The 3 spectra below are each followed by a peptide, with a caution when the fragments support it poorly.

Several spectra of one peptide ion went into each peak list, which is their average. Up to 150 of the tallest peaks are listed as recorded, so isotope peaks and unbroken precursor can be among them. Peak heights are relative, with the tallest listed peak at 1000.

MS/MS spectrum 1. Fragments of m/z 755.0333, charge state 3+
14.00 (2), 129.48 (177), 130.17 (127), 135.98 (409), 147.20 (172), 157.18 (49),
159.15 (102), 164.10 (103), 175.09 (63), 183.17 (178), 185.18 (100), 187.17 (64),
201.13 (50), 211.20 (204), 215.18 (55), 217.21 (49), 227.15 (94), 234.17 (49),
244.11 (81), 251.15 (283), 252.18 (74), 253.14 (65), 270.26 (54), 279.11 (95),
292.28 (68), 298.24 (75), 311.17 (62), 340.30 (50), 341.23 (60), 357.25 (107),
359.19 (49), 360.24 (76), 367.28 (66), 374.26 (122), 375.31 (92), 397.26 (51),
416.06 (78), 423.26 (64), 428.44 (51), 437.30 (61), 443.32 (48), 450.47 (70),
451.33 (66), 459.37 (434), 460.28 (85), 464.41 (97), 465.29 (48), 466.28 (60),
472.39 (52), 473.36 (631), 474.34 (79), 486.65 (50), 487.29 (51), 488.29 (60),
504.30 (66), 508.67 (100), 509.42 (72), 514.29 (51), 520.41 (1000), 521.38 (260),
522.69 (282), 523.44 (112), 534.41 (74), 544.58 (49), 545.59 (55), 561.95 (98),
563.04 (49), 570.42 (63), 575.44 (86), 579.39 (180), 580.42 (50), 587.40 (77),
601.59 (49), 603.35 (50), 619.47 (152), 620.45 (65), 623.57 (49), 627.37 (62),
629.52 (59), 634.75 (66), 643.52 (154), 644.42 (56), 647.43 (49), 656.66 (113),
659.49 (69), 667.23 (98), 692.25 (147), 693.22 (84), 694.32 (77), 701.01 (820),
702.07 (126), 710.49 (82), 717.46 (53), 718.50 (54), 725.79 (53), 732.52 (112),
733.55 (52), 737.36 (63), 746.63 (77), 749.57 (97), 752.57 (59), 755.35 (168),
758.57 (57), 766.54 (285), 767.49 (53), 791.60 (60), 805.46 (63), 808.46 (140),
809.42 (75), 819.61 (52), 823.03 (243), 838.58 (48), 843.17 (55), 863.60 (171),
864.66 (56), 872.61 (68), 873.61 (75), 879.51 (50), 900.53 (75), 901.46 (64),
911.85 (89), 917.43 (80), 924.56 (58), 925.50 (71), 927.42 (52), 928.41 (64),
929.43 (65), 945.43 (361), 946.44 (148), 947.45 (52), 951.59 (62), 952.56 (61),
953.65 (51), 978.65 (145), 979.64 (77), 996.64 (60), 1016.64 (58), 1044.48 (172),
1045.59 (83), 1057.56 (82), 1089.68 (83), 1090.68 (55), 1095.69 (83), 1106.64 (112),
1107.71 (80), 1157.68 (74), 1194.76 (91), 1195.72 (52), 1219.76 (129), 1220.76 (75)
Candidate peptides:
- N[Deamidated]YYHDNHVIQDMLVPLYK	0.80
- NYYHDN[Deamidated]HVIQDMLVPLYK	0.20
The peaks do not settle the modification site.
Ions assigned, assuming the first: 130.17 -> y1-NH3; 135.98 -> imm. Y; 147.20 -> y1; 251.15 -> a2; 279.11 -> b2; 292.28 -> y2-H2O; 423.26 -> y3; 473.36 -> b7^2+; 520.41 -> y4; 521.38 -> y4 isotope; 579.39 -> b4 or b9^2+; 619.47 -> y5; 620.45 -> y5 isotope; 643.52 -> b10^2+; 701.01 -> b11^2+; 732.52 -> y6; 733.55 -> y6 isotope; 766.54 -> b12^2+; 808.46 -> b6; 809.42 -> b6 isotope; 823.03 -> b13^2+; 863.60 -> y7; 864.66 -> y7 isotope; 911.85 -> y15^2+ or b15-H2O^2+; 927.42 -> b7-H2O; 928.41 -> b7-NH3; 945.43 -> b7; 946.44 -> b7 isotope; 978.65 -> y8; 979.64 -> y8 isotope; 1044.48 -> b8; 1045.59 -> b8 isotope; 1089.68 -> y9-NH3; 1090.68 -> y9-NH3 isotope; 1106.64 -> y9; 1107.71 -> y9 isotope; 1157.68 -> b9; 1219.76 -> y10; 1220.76 -> y10 isotope

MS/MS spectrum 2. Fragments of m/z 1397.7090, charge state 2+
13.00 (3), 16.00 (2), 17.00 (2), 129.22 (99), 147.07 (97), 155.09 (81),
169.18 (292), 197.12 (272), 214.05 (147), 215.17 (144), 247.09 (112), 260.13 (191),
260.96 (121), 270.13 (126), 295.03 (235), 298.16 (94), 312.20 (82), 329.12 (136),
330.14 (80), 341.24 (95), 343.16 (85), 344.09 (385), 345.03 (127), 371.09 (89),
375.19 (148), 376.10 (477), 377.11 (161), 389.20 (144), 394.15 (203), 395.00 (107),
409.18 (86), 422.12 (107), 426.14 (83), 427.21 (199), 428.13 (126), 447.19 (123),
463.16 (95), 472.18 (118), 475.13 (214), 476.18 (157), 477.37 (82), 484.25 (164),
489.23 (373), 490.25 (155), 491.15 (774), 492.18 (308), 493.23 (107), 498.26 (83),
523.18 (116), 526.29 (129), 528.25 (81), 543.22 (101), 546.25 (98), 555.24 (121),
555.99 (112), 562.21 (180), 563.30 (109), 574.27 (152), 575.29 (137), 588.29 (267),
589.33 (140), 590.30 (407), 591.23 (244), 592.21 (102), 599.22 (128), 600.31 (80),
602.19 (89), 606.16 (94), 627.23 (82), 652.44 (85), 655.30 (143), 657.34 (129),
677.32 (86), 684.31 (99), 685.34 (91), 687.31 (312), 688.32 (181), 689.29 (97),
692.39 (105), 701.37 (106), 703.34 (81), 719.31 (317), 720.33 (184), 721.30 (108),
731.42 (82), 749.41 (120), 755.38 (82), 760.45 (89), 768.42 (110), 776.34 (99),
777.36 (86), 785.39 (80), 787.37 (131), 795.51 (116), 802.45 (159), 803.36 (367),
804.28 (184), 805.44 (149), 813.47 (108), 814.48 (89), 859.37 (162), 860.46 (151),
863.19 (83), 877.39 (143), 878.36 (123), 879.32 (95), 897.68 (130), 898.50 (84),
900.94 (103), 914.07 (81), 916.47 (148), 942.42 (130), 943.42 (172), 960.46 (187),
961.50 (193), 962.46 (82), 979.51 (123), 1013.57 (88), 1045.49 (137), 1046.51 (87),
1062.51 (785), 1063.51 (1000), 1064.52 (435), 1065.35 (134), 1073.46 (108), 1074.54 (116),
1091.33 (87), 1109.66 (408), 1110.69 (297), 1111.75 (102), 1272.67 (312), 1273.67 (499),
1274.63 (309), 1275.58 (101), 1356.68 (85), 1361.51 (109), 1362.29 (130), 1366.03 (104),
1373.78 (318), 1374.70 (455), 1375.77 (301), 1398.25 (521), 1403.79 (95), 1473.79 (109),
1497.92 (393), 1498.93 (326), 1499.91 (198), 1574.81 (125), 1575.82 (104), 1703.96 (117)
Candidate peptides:
- PVFM[Oxidation]VEGTTIETVTPIPYDVVN[Deamidated]DLK	0.99
PTMs: oxidation on M4 and deamidation on N22
Ions assigned: 147.07 -> y1; 169.18 -> a2; 197.12 -> b2; 260.13 -> y2; 344.09 -> b3; 375.19 -> y3; 463.16 -> a4; 472.18 -> y4-H2O; 490.25 -> y4; 491.15 -> b4; 492.18 -> b4 isotope; 562.21 -> a5; 589.33 -> y5; 590.30 -> b5; 688.32 -> y6; 689.29 -> y6 isotope; 701.37 -> b6-H2O; 719.31 -> b6; 720.33 -> b6 isotope; 776.34 -> b7; 785.39 -> y7-H2O; 803.36 -> y7; 804.28 -> y7 isotope; 859.37 -> b8-H2O; 877.39 -> b8; 960.46 -> b9-H2O; 1045.49 -> y9-H2O; 1063.51 -> y9; 1064.52 -> y9 isotope; 1073.46 -> b10-H2O; 1273.67 -> y11; 1274.63 -> y11 isotope; 1356.68 -> y12-H2O; 1374.70 -> y12; 1375.77 -> y12 isotope; 1473.79 -> y13; 1574.81 -> y14; 1575.82 -> y14 isotope

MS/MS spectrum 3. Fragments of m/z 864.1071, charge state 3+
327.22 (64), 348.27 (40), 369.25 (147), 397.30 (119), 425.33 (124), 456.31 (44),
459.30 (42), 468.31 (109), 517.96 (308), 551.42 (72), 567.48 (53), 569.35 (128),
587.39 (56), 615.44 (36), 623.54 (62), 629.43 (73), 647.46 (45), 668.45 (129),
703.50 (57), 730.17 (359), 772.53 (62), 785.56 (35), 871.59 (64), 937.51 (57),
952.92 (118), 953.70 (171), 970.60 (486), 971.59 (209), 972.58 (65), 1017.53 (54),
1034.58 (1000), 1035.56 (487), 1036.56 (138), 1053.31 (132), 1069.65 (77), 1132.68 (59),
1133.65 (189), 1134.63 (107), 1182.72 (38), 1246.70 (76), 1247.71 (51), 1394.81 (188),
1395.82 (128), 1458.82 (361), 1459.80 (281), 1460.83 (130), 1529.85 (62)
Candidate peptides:
- LGSEVTVVEFAPDIVPSM[Oxidation]DGEVRK	0.99
PTMs: oxidation on M18
Ions assigned: 369.25 -> b4-H2O; 468.31 -> b5-H2O; 517.96 -> y9^2+; 567.48 -> y10^2+; 569.35 -> b6-H2O; 587.39 -> b6; 615.44 -> b12^2+; 668.45 -> b7-H2O; 703.50 -> y6; 730.17 -> y13^2+; 785.56 -> b8; 937.51 -> y8; 952.92 -> y17^2+; 1017.53 -> y9-NH3; 1034.58 -> y9; 1035.56 -> y9 isotope; 1053.31 -> y19^2+; 1132.68 -> b11; 1133.65 -> y10; 1134.63 -> y10 isotope; 1246.70 -> y11; 1247.71 -> y11 isotope; 1458.82 -> y13; 1459.80 -> y13 isotope; 1529.85 -> y14

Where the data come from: Sample organism: Zea mays. Spectra were acquired by HCD fragmentation. Fragment m/z values are accurate only to about 0.5.